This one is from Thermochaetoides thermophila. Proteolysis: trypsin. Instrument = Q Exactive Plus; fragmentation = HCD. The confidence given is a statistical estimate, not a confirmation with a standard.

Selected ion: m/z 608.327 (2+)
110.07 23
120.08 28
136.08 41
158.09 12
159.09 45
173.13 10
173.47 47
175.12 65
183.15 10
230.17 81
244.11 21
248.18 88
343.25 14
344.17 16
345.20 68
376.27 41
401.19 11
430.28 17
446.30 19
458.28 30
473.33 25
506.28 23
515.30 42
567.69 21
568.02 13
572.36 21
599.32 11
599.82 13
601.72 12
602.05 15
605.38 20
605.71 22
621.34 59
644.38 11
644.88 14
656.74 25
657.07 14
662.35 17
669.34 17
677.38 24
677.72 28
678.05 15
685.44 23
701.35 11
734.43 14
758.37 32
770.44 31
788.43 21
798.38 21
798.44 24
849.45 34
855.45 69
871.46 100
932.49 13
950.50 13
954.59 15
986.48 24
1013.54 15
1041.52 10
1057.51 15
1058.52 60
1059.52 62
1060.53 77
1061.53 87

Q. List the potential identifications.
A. [+229.1629]-DLGPWGWR
Match probability: 99%

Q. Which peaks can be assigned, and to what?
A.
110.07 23 none
120.08 28 none
136.08 41 none
158.09 12 y(1)-17
159.09 45 immonium W
173.13 10 none
173.47 47 none
175.12 65 y(1)
183.15 10 none
230.17 81 intact tag
244.11 21 none
248.18 88 none
343.25 14 none
344.17 16 y(2)-17
345.20 68 b(1)
376.27 41 none
401.19 11 y(3)-17
430.28 17 a(2)
446.30 19 none
458.28 30 b(2)
473.33 25 none
506.28 23 none
515.30 42 b(3)
567.69 21 none
568.02 13 none
572.36 21 none
599.32 11 precursor-18(2+)
599.82 13 precursor-17(2+)
601.72 12 none
602.05 15 none
605.38 20 none
605.71 22 none
621.34 59 none
644.38 11 none
644.88 14 none
656.74 25 none
657.07 14 none
662.35 17 none
669.34 17 none
677.38 24 none
677.72 28 none
678.05 15 none
685.44 23 none
701.35 11 y(5)
734.43 14 none
758.37 32 y(6)
770.44 31 none
788.43 21 none
798.38 21 none
798.44 24 b(5)
849.45 34 none
855.45 69 b(6)
871.46 100 y(7)
932.49 13 none
950.50 13 none
954.59 15 none
986.48 24 none
1013.54 15 none
1041.52 10 none
1057.51 15 none
1058.52 60 none
1059.52 62 none
1060.53 77 none
1061.53 87 none

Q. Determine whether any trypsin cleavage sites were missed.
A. Count: 0.

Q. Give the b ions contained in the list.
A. b1, b2, b3, b5 and b6.

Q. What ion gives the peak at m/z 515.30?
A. Peak at m/z 515.30, assigned b(3): the first 3 residues (DLG), charge 1+.

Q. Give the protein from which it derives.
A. Large ribosomal subunit protein bL28m (CTHT_0000620, G0RYU6, Chaetomium thermophilum), residues 144 to 151.